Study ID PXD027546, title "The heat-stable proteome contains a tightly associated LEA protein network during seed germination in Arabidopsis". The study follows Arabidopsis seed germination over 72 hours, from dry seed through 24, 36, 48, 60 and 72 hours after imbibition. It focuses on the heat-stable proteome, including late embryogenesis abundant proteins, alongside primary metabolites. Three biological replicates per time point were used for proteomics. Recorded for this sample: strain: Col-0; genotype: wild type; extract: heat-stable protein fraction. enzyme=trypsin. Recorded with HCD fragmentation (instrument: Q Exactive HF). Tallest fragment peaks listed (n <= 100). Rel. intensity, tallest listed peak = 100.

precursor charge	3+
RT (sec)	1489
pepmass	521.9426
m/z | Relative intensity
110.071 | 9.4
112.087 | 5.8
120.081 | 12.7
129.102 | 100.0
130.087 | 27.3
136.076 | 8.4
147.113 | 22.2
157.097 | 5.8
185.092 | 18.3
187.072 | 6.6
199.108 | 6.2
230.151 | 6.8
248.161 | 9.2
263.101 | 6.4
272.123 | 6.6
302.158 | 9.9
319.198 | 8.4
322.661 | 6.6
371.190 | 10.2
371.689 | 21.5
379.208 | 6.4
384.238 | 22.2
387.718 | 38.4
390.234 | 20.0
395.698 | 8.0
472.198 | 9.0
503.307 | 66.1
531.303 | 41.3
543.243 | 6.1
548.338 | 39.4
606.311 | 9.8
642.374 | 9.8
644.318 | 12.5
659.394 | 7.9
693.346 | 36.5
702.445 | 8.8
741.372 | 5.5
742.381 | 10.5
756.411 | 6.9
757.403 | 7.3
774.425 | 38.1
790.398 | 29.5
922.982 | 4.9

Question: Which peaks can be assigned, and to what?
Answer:
- y1-H2O, 129.10
- a5, 503.31
- b5, 531.30
- b7 2+, 387.72
- b7, 774.43
- y7, 693.35
- y8, 790.40
- y1-NH3, 130.09
- b4, 384.24
- y1, 147.11
- y4, 390.23
- PS internal, 185.09
- immonium F, 120.08
- y6, 606.31
- b6-NH3, 642.37
- y2, 248.16
- y3, 319.20
- y8 2+, 395.70
- b6, 659.39
- b7-NH3, 757.40
- b7-H2O, 756.41
- y2-H2O, 230.15
- PSS internal, 272.12
- b7-NH3 2+, 379.21
- PSSEAA internal, 543.24
- immonium R-NH3, 112.09
- PS-CO internal, 157.10

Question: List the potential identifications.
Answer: RLGGFKDPSSEAATK
How sure: 0.99